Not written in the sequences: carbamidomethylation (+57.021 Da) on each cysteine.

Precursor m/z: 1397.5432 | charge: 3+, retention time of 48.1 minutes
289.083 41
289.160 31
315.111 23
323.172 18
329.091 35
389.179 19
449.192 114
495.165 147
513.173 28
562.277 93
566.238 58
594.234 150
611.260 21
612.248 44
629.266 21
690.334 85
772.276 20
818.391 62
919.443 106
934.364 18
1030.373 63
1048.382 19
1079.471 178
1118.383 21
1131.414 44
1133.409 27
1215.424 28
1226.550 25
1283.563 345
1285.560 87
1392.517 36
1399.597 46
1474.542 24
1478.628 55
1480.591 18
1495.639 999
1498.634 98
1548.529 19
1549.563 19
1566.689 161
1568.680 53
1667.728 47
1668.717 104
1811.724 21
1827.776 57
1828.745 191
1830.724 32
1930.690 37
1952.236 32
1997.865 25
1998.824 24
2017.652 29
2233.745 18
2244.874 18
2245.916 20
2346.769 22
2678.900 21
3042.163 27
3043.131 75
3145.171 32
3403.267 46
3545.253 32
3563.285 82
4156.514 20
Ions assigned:
y2+ 289.160
y3+ 449.192
y4+ 562.277
y5+ 690.334
y6+ 818.391
y7+ 919.443
y8+ 1079.471
y9+ 1226.550
y10+ 1283.563
y12+ 1495.639
y13+ 1566.689
y14+ 1667.728
y15+ 1827.776
y17+ 1997.865
y25+ 3042.163
b6+ 629.266
b10+ 1048.382
y12-NH3+ 1478.628
b3-NH3+ 329.091
b5-NH3+ 513.173
b6-H2O+ 611.260
b6-NH3+ 612.248
b10-H2O+ 1030.373
b11-H2O+ 1131.414
b20-NH3+ 2233.745
b27-NH3++ 1474.542
internal CGP 315.111
Peptide: QCGPSVCSGDTPHCCNESCGICTAPDGFCTQQLCNR
ID confidence: 99%
Molecular formula: C161H252N54O62S8; Theoretical neutral mass: 4189.5992 Da; Mass error: +2.0 ppm; Backbone bonds with an ion: 17 of 35; Protein match: Uncharacterized protein (SMACR_01548, A0A8S9A1K7); Protein positions: 140-175; Protein's organism: Sordaria macrospora; Measured neutral mass: 4189.608 Da

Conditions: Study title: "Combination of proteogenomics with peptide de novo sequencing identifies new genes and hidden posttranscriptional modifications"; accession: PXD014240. Species of origin: Sordaria macrospora. The sample: strain: R19027 (wild type); genotype: wild type; genome: PRJNA391581; material: mycelium; time: 7 days; medium: BMM liquid medium; method: trypsin digestion, pH 8. Cleaved with trypsin.